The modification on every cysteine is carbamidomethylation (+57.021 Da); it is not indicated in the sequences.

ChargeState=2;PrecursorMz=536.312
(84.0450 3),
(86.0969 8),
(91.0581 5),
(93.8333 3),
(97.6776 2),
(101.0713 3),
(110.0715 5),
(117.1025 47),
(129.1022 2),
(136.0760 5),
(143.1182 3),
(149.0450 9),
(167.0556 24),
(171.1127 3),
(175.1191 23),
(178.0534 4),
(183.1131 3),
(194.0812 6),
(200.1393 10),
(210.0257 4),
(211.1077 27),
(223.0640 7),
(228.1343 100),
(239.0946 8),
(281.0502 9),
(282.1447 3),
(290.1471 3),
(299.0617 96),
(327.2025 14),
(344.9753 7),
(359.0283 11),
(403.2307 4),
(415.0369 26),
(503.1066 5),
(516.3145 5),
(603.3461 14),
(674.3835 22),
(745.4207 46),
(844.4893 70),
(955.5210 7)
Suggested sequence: VQVAASLLDR [secure]
Mods: none
Theoretical neutral mass: 1070.6084 Da
Bonds covered: 8 of 9
Annotated peaks: 84.05 Q-NH3 immonium, 86.10 L/I immonium, 101.07 Q immonium, 143.12 internal VA-CO, 171.11 internal VA, 175.12 y1, 200.14 a2, 211.11 b2-NH3, 228.13 b2, 290.15 y2, 327.20 b3, 403.23 y3, 516.31 y4, 603.35 y5, 674.38 y6, 745.42 y7, 844.49 y8, 955.52 y9-NH3

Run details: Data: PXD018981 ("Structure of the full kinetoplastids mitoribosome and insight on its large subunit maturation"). Organisms in this study: Leishmania tarentolae and Trypanosoma cruzi cruzi. Proteolytic enzyme: trypsin. Peptides were fragmented with HCD and the spectra were recorded on Q Exactive.